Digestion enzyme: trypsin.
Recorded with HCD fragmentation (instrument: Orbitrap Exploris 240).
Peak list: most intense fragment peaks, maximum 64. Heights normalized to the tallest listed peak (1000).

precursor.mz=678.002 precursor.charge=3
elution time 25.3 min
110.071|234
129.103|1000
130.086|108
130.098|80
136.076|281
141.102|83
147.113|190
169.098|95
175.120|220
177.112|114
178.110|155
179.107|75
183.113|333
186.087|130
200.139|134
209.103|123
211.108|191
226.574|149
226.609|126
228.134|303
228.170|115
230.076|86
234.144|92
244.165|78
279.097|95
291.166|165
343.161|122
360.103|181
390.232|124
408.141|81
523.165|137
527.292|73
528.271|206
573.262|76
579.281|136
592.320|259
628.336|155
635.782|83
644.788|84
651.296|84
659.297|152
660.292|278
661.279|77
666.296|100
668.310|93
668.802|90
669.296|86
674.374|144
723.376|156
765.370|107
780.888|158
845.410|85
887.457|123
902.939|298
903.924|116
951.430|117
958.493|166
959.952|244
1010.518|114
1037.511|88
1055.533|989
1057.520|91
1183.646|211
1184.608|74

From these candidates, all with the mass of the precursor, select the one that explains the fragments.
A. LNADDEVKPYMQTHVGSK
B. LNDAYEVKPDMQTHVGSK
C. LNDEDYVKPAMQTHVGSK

C (LNDEDYVKPAMQTHVGSK).

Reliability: firm, 99%
What each peak is: 110.07 is imm H, 129.10 is y1-H2O, 130.09 is y1-NH3, 136.08 is imm Y, 141.10 is internal PA-CO, 147.11 is y1, 169.10 is internal PA, 200.14 is a2, 211.11 is b2-NH3, 228.13 is b2, 228.17 is internal VK, 230.08 is internal ND, 234.14 is y2, 279.10 is internal DY, 291.17 is y3, 343.16 is b3, 360.10 is internal DED, 390.23 is y4, 408.14 is internal EDY, 523.17 is internal DEDY, 527.29 is y5, 528.27 is y10++, 592.32 is y11++, 628.34 is y6, 723.38 is y13++, 780.89 is y14++, 845.41 is y15++, 887.46 is y8, 902.94 is y16++, 951.43 is y17-NH3++, 958.49 is y9, 959.95 is y17++, 1037.51 is y10-H2O, 1055.53 is y10, 1183.65 is y11